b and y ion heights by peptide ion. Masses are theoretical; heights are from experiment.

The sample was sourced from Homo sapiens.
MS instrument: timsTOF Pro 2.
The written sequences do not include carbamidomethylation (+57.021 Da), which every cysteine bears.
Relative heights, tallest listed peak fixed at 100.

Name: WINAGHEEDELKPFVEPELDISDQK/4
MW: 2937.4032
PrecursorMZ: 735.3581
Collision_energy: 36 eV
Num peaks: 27
275.171 57 y2+
390.198 22 y3+
414.214 43 b3+
477.230 38 y4+
485.251 25 b4+
522.764 99 y9++
587.285 100 y10++
590.314 46 y5+
679.331 28 b6+
705.341 95 y6+
758.880 44 y13++
818.425 43 y7+
822.928 50 y14++
947.468 13 y8+
947.952 45 b16++
996.479 59 b17++
1044.521 49 y9+
1061.000 32 b18++
1130.547 22 y19++
1173.563 39 y10+
1175.055 31 b20++
1181.486 27 b10+
1227.587 39 y21++
1294.570 6 b11+
1419.700 36 y12+
1422.665 30 b12+
1516.753 30 y13+

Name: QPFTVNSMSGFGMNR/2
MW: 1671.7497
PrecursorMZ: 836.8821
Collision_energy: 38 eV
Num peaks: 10
289.162 56 y2+
373.187 38 b3+
477.224 42 y4+
573.303 49 b5+
681.314 20 y6+
768.346 44 y7+
899.386 18 y8+
986.418 62 y9+
1100.461 100 y10+
1447.646 40 y13+

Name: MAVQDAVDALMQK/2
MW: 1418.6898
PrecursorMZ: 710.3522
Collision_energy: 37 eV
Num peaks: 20
203.085 10 b2+
275.171 41 y2+
302.153 44 b3+
406.212 49 y3+
430.212 20 b4+
519.296 35 y4+
545.239 24 b5+
590.333 79 y5+
616.276 4 b6+
705.360 88 y6+
715.344 28 b7+
804.428 100 y7+
830.371 10 b8+
875.466 73 y8+
901.408 34 b9+
990.492 48 y9+
1014.492 26 b10+
1118.551 41 y10+
1217.620 28 y11+
1288.657 22 y12+

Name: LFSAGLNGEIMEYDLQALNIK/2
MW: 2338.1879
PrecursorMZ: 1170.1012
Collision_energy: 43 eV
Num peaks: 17
419.229 60 b4+
476.250 58 b5+
487.324 80 y4+
558.361 11 y5+
589.334 75 b6+
686.420 54 y6+
703.377 49 b7+
799.504 11 y7+
914.531 13 y8+
1002.525 46 b10+
1077.594 58 y9+
1133.566 30 b11+
1206.636 37 y10+
1262.609 100 b12+
1337.677 71 y11+
1540.699 33 b14+
1636.825 77 y14+

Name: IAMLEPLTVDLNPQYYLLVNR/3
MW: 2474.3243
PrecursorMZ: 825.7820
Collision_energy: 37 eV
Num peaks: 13
316.169 65 b3+
388.230 65 y3+
389.235 58 y6++
501.314 91 y4+
558.296 83 b5+
583.322 100 y9++
614.398 38 y5+
655.348 47 b6+
777.462 47 y6+
869.480 34 b8+
940.525 41 y7+
959.525 53 y16++
1165.636 34 y9+

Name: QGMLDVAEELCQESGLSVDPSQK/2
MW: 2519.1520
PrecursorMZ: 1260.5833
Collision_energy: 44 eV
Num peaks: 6
459.256 100 y4+
574.283 96 y5+
644.307 46 b6+
1017.521 57 y10+
1246.544 20 b11+
1274.622 50 y12+

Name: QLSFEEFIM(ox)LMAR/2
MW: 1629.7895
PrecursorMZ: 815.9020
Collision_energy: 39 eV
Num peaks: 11
242.150 100 b2+
329.182 72 b3+
377.197 60 y3+
490.281 48 y4+
605.293 64 b5+
637.316 54 y5+
734.336 52 b6+
897.469 59 y7+
1026.511 11 y8+
1155.554 46 y9+
1389.654 33 y11+

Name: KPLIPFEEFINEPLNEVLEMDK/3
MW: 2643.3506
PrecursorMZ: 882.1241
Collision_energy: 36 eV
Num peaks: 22
262.140 33 y2+
393.180 65 y3+
452.323 61 b4+
522.223 63 y4+
551.303 55 b9++
594.302 100 y10++
607.845 63 b10++
635.307 42 y5+
664.866 34 b11++
715.845 58 y12++
729.387 67 b12++
734.375 67 y6+
772.387 48 y13++
777.914 45 b13++
863.418 49 y7+
954.529 48 b8+
977.461 55 y8+
1101.598 58 b9+
1126.596 68 b19++
1187.598 30 y10+
1214.682 33 b10+
1316.640 17 y11+

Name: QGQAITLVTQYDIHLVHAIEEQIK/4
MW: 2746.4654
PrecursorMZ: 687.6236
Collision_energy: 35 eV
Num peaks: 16
314.146 53 b3+
385.183 64 b4+
388.255 8 y3+
517.298 38 y4+
590.340 100 y10++
646.341 26 y5+
759.425 34 y6+
830.462 60 y7+
912.515 57 b9+
918.486 50 y15++
967.521 33 y8+
969.010 67 y16++
1066.589 44 y9+
1075.086 89 y18++
1179.673 48 y10+
1316.732 44 y11+

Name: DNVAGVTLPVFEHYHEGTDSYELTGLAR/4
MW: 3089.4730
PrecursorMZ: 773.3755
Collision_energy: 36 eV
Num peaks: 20
230.077 89 b2+
329.146 31 b3+
400.183 20 b4+
416.262 32 y4+
457.204 97 b5+
517.309 45 y5+
630.393 36 y6+
759.436 57 y7+
922.499 32 y8+
924.929 45 y16++
989.451 50 y17++
1009.531 27 y9+
1041.482 100 b19++
1062.985 82 y18++
1112.519 53 y19++
1124.558 53 y10+
1161.045 27 y20++
1166.529 16 b21++
1268.111 71 y22++
1411.670 20 y13+

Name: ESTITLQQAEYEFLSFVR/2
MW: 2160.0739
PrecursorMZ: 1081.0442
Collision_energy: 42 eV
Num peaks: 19
274.187 100 y2+
318.130 55 b3+
421.256 69 y3+
431.214 79 b4+
508.288 15 y4+
532.261 78 b5+
621.372 55 y5+
645.345 65 b6+
768.440 82 y6+
773.404 55 b7+
897.483 9 y7+
901.463 80 b8+
972.500 56 b9+
1060.546 41 y8+
1189.589 74 y9+
1260.626 78 y10+
1264.606 31 b11+
1388.684 21 y11+
1629.827 28 y13+

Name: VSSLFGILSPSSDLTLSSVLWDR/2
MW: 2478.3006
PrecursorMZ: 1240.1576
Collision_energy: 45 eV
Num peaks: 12
476.225 54 y3+
589.309 51 y4+
591.314 100 b6+
688.378 58 y5+
704.398 68 b7+
775.410 23 y6+
817.482 51 b8+
862.442 26 y7+
904.514 9 b9+
975.526 62 y8+
1076.573 80 y9+
1575.801 12 y14+

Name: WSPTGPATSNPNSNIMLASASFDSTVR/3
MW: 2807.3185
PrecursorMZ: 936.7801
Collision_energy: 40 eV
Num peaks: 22
274.119 36 b2+
375.235 45 y3+
472.219 29 b4+
529.241 31 b5+
577.294 34 y5+
626.293 54 b6+
697.330 45 b7+
724.362 36 y6+
798.378 33 b8+
811.394 100 y7+
882.432 51 y8+
885.410 40 b9+
962.465 13 y18++
969.464 33 y9+
999.453 59 b10+
1040.501 47 y10+
1140.550 33 y22++
1153.585 37 y11+
1210.549 21 b12+
1284.625 39 y12+
1511.752 20 y14+
1524.708 7 b15+

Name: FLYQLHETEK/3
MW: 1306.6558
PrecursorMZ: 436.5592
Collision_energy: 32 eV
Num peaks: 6
377.203 25 y3+
506.246 71 y4+
524.259 100 y8++
643.305 58 y5+
756.389 28 y6+
1047.510 11 y8+